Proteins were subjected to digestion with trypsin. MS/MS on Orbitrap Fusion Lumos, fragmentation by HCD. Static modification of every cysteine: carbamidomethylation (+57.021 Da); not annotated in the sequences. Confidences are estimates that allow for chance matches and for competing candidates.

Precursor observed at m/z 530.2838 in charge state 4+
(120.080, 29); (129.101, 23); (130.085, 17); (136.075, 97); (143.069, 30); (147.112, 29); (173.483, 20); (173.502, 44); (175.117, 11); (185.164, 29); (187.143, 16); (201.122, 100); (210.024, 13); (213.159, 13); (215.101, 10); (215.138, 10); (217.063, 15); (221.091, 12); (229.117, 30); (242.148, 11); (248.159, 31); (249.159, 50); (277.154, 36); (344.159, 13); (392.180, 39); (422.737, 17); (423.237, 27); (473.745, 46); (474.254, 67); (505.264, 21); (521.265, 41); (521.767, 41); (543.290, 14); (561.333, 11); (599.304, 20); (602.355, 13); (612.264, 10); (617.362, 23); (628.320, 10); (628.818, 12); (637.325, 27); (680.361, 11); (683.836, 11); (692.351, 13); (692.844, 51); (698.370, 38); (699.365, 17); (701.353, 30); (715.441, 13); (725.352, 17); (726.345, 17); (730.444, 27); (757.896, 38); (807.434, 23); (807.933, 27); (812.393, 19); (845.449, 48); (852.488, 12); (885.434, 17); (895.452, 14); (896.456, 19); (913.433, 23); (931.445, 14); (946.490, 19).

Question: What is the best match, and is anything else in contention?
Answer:
1. DLYLVLQEEYHLKPETK, 0.99

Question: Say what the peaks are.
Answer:
y1+: 147.112
y2+: 248.159
y4+: 474.254
y5+: 602.355
y6+: 715.441
y7+: 852.488
y10++: 637.325
y11++: 701.353
y12++: 757.896
y13++: 807.434
b2+: 229.117
b3+: 392.180
b4+: 505.264
y1-H2O+: 129.101
y1-NH3+: 130.085
y10-H2O++: 628.320
y10-NH3++: 628.818
y11-H2O++: 692.351
y11-NH3++: 692.844
a2+: 201.122
internal LV-CO: 185.164
internal LV: 213.159
internal LQ: 242.148
internal LY-CO: 249.159
internal LY: 277.154
immonium Y: 136.075
y13++ iso1: 807.933

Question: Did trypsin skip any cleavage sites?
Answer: No, none.

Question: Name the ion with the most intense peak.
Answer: What appears at m/z 201.122 is a2+, namely the first 2 residues (DL), charge 1+, minus CO.